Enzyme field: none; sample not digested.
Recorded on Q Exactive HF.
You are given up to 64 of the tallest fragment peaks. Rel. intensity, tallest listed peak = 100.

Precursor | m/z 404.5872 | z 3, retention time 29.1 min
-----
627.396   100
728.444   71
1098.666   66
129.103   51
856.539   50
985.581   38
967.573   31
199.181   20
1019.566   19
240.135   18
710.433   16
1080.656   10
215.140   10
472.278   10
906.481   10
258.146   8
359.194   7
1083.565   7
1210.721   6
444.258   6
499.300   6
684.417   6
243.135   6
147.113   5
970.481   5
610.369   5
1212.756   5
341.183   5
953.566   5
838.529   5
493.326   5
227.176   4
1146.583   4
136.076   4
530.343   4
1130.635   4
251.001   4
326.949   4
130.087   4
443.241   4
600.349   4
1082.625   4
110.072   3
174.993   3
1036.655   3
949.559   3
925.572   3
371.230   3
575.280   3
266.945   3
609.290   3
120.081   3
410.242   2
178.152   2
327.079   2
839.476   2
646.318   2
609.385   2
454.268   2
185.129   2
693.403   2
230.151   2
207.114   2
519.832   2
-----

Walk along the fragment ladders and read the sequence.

Neutral precursor mass: 1210.740 Da, from m/z 404.5872 at charge 3+.

y ions in order from the C-terminus, measured from water plus a proton (19.018):
y1 147.113: +128.095 = K
y? 530.343: +383.230 = unidentified residues
y? 627.396: +97.053 = P
y? 728.444: +101.048 = T
y? 856.539: +128.095 = K
y? 985.581: +129.042 = E
y? 1098.666: +113.085 = L/I
From the last y ion to the intact peptide (MH+): 113.08 = L/I

From these steps alone: LLEKTP<383.230>K. L = Leu or Ile.

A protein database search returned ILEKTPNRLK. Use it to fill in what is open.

NRL weighs 383.228, for the gap of 383.230.
The peptide's calculated mass is 1210.740 Da.

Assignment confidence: confident, 99%
Labelled peaks: 129.103 -> y1-18, 130.087 -> y1-17, 147.113 -> y1, 199.181 -> a2, 215.140 -> LE-28 internal, 227.176 -> b2, 230.151 -> KT internal, 240.135 -> EK-18 internal, 243.135 -> LE internal, 258.146 -> EK internal, 341.183 -> EKT-18 internal, 359.194 -> EKT internal, 371.230 -> LEK internal, 472.278 -> LEKT internal, 530.343 -> y4, 610.369 -> y5-17, 627.396 -> y5, 710.433 -> y6-18, 728.444 -> y6, 838.529 -> y7-18, 856.539 -> y7, 967.573 -> y8-18, 985.581 -> y8, 1080.656 -> y9-18, 1098.666 -> y9